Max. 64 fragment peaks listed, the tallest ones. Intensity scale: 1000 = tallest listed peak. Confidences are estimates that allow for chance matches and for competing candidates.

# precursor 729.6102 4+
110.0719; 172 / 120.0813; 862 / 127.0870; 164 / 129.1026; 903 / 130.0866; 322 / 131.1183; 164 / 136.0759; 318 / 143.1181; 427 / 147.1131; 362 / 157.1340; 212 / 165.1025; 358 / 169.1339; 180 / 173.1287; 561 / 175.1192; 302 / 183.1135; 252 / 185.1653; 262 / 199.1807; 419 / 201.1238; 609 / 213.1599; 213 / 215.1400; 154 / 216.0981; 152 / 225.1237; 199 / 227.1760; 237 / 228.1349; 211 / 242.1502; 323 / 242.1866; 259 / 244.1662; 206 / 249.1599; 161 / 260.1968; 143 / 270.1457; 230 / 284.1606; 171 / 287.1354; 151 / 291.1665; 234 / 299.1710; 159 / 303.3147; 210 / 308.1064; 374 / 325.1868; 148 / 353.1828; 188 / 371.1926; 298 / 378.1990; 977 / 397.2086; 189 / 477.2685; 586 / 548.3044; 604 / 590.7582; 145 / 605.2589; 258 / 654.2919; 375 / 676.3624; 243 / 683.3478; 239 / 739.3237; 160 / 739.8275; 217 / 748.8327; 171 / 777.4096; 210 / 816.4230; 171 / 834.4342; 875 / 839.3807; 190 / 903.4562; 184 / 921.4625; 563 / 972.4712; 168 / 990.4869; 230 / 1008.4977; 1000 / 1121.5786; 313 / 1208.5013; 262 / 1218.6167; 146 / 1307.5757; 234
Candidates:
* FC(+57.02)KYEHDDIVSTVTVLSSGTQAVSGSK: 0.99
Modified residues: carbamidomethylation on C2
Calculated mass: 2914.4019 Da
Bonds covered: 14 of 26
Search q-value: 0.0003
Residues whose order the peaks leave open: F1-C2, K3-I9, S11-V15, G25-S26
Ions assigned:
m/z 110.0719: Imm-H
m/z 120.0813: Imm-F
m/z 129.1026: y1-H2O
m/z 130.0866: y1-NH3
m/z 136.0759: Imm-Y
m/z 147.1131: y1
m/z 173.1287: internal TV-CO
m/z 183.1135: internal TV-H2O
m/z 185.1653: internal IV-CO
m/z 201.1238: internal TV
m/z 213.1599: internal IV
m/z 287.1354: internal GTQ
m/z 291.1665: y3
m/z 299.1710: internal QAV
m/z 308.1064: b2
m/z 378.1990: y4
m/z 477.2685: y5
m/z 548.3044: y6
m/z 654.2919: b10²⁺
m/z 676.3624: y7
m/z 739.3237: b12-H2O²⁺
m/z 739.8275: b12-H2O²⁺ isotope
m/z 777.4096: y8
m/z 816.4230: y9-H2O
m/z 834.4342: y9
m/z 839.3807: b14-H2O²⁺
m/z 903.4562: y10-H2O
m/z 921.4625: y10
m/z 972.4712: precursor³⁺
m/z 990.4869: y11-H2O
m/z 1008.4977: y11
m/z 1121.5786: y12
m/z 1208.5013: b9
m/z 1307.5757: b10

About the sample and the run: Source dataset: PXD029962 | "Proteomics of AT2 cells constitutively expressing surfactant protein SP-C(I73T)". Source species: Mus musculus. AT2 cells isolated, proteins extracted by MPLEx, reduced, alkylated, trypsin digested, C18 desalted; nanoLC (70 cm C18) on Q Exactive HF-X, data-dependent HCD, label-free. Recorded for this sample: strain: C57BL/6J; material: isolated lung alveolar type 2 cells; genotype: Sftpc I73T knock-in (I73T/CreERT). Protease used: trypsin. Fragmentation by HCD.